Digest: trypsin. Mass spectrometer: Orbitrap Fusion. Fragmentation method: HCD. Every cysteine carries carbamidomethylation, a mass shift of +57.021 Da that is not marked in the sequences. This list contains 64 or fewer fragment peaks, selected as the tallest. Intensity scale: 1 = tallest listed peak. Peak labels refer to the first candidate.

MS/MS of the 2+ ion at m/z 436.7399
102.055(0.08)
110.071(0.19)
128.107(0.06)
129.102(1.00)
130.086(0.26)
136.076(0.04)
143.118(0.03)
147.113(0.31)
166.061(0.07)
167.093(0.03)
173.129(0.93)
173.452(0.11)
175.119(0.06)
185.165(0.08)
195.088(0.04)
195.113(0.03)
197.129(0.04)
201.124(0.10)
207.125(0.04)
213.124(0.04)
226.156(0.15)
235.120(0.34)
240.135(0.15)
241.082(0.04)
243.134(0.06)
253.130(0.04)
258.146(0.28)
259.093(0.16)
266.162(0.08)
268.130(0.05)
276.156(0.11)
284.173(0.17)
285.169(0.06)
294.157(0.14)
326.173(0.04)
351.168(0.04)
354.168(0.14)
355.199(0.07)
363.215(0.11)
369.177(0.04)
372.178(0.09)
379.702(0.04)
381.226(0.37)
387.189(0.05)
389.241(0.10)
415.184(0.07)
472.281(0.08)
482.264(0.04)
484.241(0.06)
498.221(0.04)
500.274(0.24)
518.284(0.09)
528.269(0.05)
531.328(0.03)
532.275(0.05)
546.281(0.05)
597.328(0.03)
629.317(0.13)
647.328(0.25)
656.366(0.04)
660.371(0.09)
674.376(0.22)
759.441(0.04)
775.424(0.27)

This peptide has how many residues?
It has 7 residues.

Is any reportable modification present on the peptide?
No modifications to list.

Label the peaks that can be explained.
[(147.113, "y1 +K"), (276.156, "y2 +E"), (389.241, "y3 +I"), (518.284, "y4 +E"), (647.328, "y5 +E"), (775.424, "y6 +K"), (226.156, "b2 +PK"), (355.199, "b3 +E"), (484.241, "b4 +E"), (597.328, "b5 +I"), (129.102, "y1-H2O"), (130.086, "y1-NH3"), (258.146, "y2-H2O"), (500.274, "y4-H2O"), (629.317, "y5-H2O"), (379.702, "y6-NH3^2"), (354.168, "EEI-H2O internal"), (369.177, "KEE-H2O internal"), (372.178, "EEI internal"), (387.189, "KEE internal"), (102.055, "immonium E")]

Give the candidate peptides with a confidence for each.
1. PKEEIEK (99%)

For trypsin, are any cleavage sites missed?
n = 1; after K2.